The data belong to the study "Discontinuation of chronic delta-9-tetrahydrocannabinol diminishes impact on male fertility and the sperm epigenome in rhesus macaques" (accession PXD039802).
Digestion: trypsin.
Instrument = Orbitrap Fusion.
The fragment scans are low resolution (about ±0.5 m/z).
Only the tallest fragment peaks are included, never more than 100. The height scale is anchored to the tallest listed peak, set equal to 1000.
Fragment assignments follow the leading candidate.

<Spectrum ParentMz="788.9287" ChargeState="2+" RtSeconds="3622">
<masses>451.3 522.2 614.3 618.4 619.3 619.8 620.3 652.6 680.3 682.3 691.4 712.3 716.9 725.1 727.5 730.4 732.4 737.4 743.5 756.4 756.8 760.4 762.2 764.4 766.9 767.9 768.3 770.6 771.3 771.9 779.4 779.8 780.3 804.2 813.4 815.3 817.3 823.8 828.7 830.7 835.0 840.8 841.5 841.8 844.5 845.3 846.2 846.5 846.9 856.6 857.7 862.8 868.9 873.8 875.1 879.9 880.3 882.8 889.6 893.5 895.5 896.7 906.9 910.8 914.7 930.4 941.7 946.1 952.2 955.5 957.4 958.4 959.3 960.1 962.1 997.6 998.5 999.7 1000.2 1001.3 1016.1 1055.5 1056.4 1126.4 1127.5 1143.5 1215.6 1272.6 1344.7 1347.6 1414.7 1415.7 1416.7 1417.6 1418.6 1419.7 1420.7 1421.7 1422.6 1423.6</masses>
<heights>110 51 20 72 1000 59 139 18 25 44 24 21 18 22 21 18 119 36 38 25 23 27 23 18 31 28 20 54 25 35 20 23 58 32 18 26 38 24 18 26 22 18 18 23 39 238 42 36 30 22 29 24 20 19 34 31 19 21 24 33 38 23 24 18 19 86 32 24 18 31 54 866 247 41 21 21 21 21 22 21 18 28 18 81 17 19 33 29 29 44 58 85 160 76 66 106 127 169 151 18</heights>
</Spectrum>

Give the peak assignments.
619.3 [y3], 958.4 [b5], 959.3 [b5 M+1], 845.3 [b4], 732.4 [y4], 451.3 [y1], 930.4 [a5], 1126.4 [b7], 522.2 [b2], 682.3 [b3], 846.2 [b4 M+1], 895.5 [y5], 817.3 [a4], 1215.6 [y7], 896.7 [y5 M+1], 1127.5 [b7 M+1]

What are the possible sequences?
(+304.21)-GC(+57.02)C(+57.02)YIPAK(+304.21) (prob. 0.99)

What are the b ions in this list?
b2, b3, b4, b5 and b7.

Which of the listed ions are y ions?
y1, y3, y4, y5 and y7.